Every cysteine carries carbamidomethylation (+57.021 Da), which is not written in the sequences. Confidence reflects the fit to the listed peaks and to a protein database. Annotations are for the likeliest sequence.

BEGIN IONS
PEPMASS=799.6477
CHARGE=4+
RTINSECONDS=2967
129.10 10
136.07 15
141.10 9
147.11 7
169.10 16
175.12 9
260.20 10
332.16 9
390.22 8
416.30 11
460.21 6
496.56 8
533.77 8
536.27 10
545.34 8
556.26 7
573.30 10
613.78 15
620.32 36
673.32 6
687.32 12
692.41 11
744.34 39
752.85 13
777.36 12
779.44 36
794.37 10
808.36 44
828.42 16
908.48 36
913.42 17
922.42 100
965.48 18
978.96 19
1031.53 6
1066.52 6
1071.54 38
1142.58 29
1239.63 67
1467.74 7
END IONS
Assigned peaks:
175.12: y1
416.30: y3
545.34: y4
692.41: y5
779.44: y6
390.22: y6²⁺
908.48: y7
1071.54: y8
536.27: y8²⁺
1142.58: y9
1239.63: y10
620.32: y10²⁺
1467.74: y12
460.21: b4
573.30: b5
828.42: b8
965.48: b9
1066.52: b10
533.77: b10²⁺
613.78: b11²⁺
687.32: b12²⁺
744.34: b13²⁺
496.56: b13³⁺
808.36: b14²⁺
922.42: b16²⁺
978.96: b17²⁺
913.42: b16-H2O²⁺
141.10: PA-CO internal
169.10: PA internal
332.16: PAY internal
136.07: imm Y
Likeliest peptide: STDRLPSAHTCFNQLDLPAYESFEKLR (confidence 99%)
Error: +5.1 ppm
Share of listed intensity explained: 89%
Cleavages seen: 20 of 26
Protein match: E3 ubiquitin-protein ligase HUWE1 (HUWE1, Q7Z6Z7)
Location: 4331-4357
Order not shown by the fragments: S1-R4, P6-A8, K25-L26

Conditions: The sample was obtained from Homo sapiens. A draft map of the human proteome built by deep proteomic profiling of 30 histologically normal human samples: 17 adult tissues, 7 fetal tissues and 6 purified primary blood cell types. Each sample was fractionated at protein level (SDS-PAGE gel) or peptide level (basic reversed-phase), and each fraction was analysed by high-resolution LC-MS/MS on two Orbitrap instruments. Sample details: clinical group: histologically normal; time: fetal; material: testis; extract: basic reversed-phase peptide fractionation; method: basic reversed-phase fractionation, LTQ Orbitrap Elite; fraction: 29. Proteins were proteolysed with trypsin. Precursor fragmentation: HCD.